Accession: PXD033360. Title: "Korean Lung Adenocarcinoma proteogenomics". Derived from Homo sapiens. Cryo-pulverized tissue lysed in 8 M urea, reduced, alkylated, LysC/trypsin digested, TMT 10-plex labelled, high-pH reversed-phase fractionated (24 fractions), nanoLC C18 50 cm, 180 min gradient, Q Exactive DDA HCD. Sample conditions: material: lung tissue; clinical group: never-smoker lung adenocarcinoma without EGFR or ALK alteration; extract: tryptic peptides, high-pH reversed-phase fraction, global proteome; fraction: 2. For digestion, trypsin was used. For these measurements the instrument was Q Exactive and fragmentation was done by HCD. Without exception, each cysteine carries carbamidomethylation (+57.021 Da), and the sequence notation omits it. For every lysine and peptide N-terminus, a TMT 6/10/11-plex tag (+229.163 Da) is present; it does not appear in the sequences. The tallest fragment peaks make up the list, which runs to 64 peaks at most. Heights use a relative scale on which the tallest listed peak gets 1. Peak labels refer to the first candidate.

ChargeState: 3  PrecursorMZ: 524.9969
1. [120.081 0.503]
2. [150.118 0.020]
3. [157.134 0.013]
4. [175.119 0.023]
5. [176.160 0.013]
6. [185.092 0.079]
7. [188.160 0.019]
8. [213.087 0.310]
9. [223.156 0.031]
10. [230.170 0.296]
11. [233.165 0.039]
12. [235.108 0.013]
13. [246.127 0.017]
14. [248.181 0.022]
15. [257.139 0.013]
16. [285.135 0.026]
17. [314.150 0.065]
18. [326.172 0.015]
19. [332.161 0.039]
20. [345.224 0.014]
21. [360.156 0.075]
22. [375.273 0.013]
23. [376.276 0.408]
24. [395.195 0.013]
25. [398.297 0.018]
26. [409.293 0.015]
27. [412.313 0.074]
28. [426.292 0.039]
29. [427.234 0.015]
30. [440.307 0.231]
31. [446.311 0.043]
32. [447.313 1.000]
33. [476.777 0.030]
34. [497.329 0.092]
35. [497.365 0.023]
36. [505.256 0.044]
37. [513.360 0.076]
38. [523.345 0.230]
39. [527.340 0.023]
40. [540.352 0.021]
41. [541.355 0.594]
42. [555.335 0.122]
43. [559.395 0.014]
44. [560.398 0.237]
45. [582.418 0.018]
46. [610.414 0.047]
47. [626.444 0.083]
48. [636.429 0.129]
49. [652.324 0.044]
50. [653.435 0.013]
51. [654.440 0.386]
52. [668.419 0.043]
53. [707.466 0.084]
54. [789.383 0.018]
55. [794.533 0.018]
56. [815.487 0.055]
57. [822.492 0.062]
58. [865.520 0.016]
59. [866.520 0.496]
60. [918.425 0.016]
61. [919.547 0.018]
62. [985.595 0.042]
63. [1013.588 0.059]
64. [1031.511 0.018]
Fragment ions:
* 120.081 = imm. F
* 185.092 = internal PD-CO
* 213.087 = internal PD
* 230.170 = tag ion
* 326.172 = internal LPD
* 360.156 = internal PDF
* 376.276 = y1+
* 412.313 = a2+
* 440.307 = b2+
* 447.313 = y2+
* 513.360 = a3+
* 523.345 = b3-H2O+
* 541.355 = b3+
* 560.398 = y3+
* 626.444 = a4+
* 636.429 = b4-H2O+
* 654.440 = b4+
* 707.466 = y4+
* 822.492 = y5+
* 866.520 = b6+
* 919.547 = y6+
* 985.595 = a7+
* 1013.588 = b7+
Match: PLTLPDFLAK
Confidence: confident, 99%
PTMs: only the fixed ones
Theoretical neutral mass: 1571.9693 Da
Error: -0.2 ppm
Share of listed intensity explained: 82%
Residues whose order the peaks leave open: P1-L2